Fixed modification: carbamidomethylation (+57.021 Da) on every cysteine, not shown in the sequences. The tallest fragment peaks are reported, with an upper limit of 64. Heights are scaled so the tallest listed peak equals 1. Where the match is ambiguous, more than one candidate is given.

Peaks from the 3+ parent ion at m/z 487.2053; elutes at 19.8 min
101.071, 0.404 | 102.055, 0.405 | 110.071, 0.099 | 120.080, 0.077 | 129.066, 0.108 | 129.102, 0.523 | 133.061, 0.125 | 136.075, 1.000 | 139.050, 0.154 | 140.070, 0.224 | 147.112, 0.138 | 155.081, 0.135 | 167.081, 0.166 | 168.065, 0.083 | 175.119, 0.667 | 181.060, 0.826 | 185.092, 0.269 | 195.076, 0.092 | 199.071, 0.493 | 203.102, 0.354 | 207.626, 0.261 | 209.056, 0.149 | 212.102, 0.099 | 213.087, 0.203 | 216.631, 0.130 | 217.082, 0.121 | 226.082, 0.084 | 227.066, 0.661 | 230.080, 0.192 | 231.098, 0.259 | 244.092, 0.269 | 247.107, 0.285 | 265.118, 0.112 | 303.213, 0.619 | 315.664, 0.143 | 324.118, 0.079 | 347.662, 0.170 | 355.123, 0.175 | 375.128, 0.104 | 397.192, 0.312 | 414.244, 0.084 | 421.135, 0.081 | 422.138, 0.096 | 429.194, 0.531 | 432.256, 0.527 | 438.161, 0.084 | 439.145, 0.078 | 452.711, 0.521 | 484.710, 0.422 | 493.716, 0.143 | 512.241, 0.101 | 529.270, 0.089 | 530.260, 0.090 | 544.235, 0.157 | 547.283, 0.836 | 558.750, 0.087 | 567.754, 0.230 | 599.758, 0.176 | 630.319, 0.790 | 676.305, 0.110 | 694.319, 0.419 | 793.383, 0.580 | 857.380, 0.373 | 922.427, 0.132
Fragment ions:
| m/z | ion |
|---|---|
| 175.12 | y1 +R |
| 303.21 | y2 +K |
| 432.26 | y3 +E |
| 216.63 | y3 2+ |
| 547.28 | y4 +D |
| 694.32 | y5 +M(ox) |
| 347.66 | y5 2+ |
| 857.38 | y6 +Y |
| 429.19 | y6 2+ |
| 493.72 | y7 2+ +E |
| 544.24 | y8 2+ +T |
| 414.24 | y3-H2O |
| 207.63 | y3-H2O 2+ |
| 529.27 | y4-H2O |
| 530.26 | y4-NH3 |
| 630.32 | y5-CH4SO |
| 676.31 | y5-H2O |
| 315.66 | y5-CH4SO 2+ |
| 793.38 | y6-CH4SO |
| 397.19 | y6-CH4SO 2+ |
| 922.43 | y7-CH4SO |
| 484.71 | y7-H2O 2+ |
| 512.24 | y8-CH4SO 2+ |
| 599.76 | y9-NH3 2+ |
| 227.07 | b2-H2O |
| 355.12 | b3-H2O |
| 102.06 | a1 |
| 217.08 | a2 |
| 203.10 | internal TE-CO |
| 213.09 | internal TE-H2O |
| 231.10 | internal TE |
| 244.09 | internal DQ |
| 101.07 | imm. Q |
| 136.08 | imm. Y |
Assignment: EDQTEYM(ox)DEKR
Confidence: 0.99
Modified residues: oxidation on M7
Monoisotopic mass: 1458.5933 Da
Error: +0.5 ppm
Bonds covered: 8 of 10
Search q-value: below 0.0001
Source protein: HSP90A (MEDL_57432, A0A8S3UNI6)
Organism: Mytilus edulis
Precursor neutral mass: 1458.594 Da
Order not fixed by the main ion series: E1-Q3

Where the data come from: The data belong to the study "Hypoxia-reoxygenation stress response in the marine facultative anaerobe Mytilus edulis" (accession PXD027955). Sample from Mytilus edulis. Conditions of this sample: material: digestive gland mitochondria; extract: phosphoprotein enrichment; treatment: normoxic control. The proteins were cleaved with trypsin. Instrument = Q Exactive.